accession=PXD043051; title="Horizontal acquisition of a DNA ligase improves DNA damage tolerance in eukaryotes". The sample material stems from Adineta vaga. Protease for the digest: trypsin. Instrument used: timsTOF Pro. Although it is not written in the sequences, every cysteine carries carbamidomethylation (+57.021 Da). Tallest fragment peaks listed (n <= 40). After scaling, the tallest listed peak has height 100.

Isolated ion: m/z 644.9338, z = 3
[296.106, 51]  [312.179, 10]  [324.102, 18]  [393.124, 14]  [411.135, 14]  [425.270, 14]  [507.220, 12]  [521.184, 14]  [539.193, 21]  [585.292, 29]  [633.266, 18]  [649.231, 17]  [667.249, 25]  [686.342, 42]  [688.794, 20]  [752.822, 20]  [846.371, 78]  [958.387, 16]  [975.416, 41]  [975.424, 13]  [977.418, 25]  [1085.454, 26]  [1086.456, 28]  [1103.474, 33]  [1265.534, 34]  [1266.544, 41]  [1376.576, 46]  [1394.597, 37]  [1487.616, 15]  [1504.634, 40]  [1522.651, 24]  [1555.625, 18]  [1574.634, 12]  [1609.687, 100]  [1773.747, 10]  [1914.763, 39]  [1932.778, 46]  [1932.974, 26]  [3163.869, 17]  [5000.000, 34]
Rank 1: CYSQQYQECTCLHR
Certainty: high
Modified residues: only the fixed ones; Molecular formula: C78H117N25O27S3; Calculated mass: 1931.7713 Da; Precursor error: +4.3 ppm; Intensity explained: 70%; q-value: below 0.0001; Observed mass: 1931.780 Da
Peak assignments: 312.179 [y2], 585.292 [y4], 686.342 [y5], 846.371 [y6], 975.416 [y7], 1103.474 [y8], 1266.544 [y9], 1394.597 [y10], 1522.651 [y11], 1609.687 [y12], 324.102 [b2], 411.135 [b3], 539.193 [b4], 667.249 [b5], 1086.456 [y8-NH3], 1376.576 [y10-H2O], 688.794 [y10-H2O^2+], 1504.634 [y11-H2O], 752.822 [y11-H2O^2+], 393.124 [b3-H2O], 521.184 [b4-H2O], 296.106 [a2], 1932.778 [parent], 507.220 [int(YSQQ)]